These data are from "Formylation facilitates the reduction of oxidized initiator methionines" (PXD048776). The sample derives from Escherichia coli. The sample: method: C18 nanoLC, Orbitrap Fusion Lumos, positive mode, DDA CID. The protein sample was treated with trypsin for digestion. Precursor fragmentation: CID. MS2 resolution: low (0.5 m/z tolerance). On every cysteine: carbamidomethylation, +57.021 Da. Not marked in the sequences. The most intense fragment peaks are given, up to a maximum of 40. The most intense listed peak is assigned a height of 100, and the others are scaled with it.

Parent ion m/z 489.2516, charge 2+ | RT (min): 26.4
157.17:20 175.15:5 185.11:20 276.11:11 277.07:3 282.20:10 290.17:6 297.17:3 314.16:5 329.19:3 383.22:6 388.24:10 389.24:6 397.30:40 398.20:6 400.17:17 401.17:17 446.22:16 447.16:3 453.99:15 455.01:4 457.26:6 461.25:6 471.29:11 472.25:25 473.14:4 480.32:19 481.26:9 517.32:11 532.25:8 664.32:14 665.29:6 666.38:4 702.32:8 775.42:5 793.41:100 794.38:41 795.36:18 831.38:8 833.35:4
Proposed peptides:
  AIEM[Oxidation]AGIEK | 99%
Chemical formula: C41H72N10O15S | Calculated mass: 976.4899 Da | Explained intensity: 70% | Bonds covered: 8 of 8 | Protein: Beta-ketoacyl-[acyl-carrier-protein] synthase III (fabH, P0A6R2) | Order not fixed by the main ion series: none
Fragment matches:
y_7: 793.41
y_7 13C: 794.38
y_7(2+): 397.30
a_2: 157.17
b_2: 185.11
p-18(2+): 480.32
y_4: 446.22
y_8(2+): 453.99
y_6: 664.32
y_2: 276.11
y_5: 517.32
y_7-18(2+): 388.24
b_8: 831.38
b_7: 702.32
b_5: 532.25
y_6 13C: 665.29
y_3: 389.24
b_4: 461.25
y_7-18: 775.42
b_3: 314.16
b_3-17: 297.17
y_4 13C: 447.16